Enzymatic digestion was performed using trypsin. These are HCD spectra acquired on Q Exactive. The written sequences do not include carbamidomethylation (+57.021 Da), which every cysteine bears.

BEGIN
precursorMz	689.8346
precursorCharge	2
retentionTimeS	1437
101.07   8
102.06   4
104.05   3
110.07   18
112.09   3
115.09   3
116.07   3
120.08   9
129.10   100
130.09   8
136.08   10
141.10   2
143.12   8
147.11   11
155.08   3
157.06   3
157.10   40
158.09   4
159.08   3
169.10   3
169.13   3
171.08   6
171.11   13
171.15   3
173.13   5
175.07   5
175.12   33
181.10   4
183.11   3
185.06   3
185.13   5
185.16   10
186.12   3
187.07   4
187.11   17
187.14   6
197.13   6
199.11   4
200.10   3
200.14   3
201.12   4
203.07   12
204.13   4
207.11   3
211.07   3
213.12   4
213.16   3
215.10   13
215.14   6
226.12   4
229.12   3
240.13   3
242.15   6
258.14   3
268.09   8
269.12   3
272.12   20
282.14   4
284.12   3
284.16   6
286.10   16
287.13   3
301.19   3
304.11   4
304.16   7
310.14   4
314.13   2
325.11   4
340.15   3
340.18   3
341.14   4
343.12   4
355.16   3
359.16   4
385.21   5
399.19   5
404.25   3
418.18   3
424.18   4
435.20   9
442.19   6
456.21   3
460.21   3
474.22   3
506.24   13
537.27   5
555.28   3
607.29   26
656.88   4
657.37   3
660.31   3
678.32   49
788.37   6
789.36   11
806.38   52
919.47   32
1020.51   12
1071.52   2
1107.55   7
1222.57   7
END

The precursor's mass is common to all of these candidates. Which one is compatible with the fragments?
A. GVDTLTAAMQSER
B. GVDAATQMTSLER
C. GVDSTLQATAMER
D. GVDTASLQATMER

C, sequence GVDSTLQATAMER.

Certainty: firm
Interpreted peaks: y(1) = 175.12, y(2) = 304.16, y(3) = 435.20, y(4) = 506.24, y(5) = 607.29, y(6) = 678.32, y(7) = 806.38, y(8) = 919.47, y(9) = 1020.51, y(10) = 1107.55, y(11) = 1222.57, b(2) = 157.10, b(3) = 272.12, b(4) = 359.16, b(5) = 460.21, y(1)-17 = 158.09, y(2)-17 = 287.13, y(3)-17 = 418.18, y(6)-18 = 660.31, y(7)-18 = 788.37, y(7)-17 = 789.36, b(4)-18 = 341.14, b(5)-18 = 442.19, b(6)-18 = 555.28, a(2) = 129.10, internal DS-28 = 175.07, internal DS-18 = 185.06, internal VD-28 = 187.11, internal TL-28 = 187.14, internal TL-18 = 197.13, internal QA = 200.10, internal DS = 203.07, internal VD = 215.10, internal TL = 215.14, internal LQ = 242.15, internal DST-18 = 286.10, internal DST = 304.11, immonium Q = 101.07, immonium E = 102.06, immonium M = 104.05, immonium R-17 = 112.09